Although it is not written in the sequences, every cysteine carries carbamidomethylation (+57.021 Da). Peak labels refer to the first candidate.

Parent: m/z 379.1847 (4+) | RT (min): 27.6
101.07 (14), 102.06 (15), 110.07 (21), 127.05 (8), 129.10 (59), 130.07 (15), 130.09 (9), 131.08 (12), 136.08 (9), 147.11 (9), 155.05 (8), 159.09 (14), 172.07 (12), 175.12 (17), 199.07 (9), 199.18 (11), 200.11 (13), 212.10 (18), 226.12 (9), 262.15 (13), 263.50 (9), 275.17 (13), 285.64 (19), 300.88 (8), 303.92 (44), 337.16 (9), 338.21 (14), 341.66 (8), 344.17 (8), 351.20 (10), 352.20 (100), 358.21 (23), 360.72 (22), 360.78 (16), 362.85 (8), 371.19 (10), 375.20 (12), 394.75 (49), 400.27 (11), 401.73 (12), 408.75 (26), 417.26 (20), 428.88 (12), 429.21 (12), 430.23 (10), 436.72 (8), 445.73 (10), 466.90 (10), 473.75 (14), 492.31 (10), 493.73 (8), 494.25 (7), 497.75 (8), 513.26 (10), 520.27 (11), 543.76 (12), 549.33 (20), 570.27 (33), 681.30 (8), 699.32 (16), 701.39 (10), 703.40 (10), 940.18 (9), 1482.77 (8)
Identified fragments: 175.12 y1+, 262.15 y2+, 200.11 y3++, 513.26 y5+, 570.27 y6+, 285.64 y6++, 699.32 y7+, 493.73 y9++, 681.30 y7-H2O+, 129.10 a2+, 172.07 internal GGG, 429.21 internal GNEK, 102.06 imm(E), 110.07 imm(H), 159.09 imm(W)
Ranked matches: {"VGNEKWTEGGGHSR": 0.99}
Modifications: none
Elemental formula: C63H96N22O22
Precursor error: +1.8 ppm
Intensity explained: 27%
Cleavages seen: 7 of 13
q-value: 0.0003
Protein: Secretogranin-1 (Chgb, P16014)
Species: Mus musculus
Order not fixed by the main ion series: V1-K5, W6-T7

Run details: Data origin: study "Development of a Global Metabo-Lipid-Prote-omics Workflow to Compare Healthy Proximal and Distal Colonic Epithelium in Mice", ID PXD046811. organism=Mus musculus. Experimental condition: genotype: wild type; health: healthy. Digested with trypsin. Spectra were acquired by HCD fragmentation; the instrument was Q Exactive HF-X.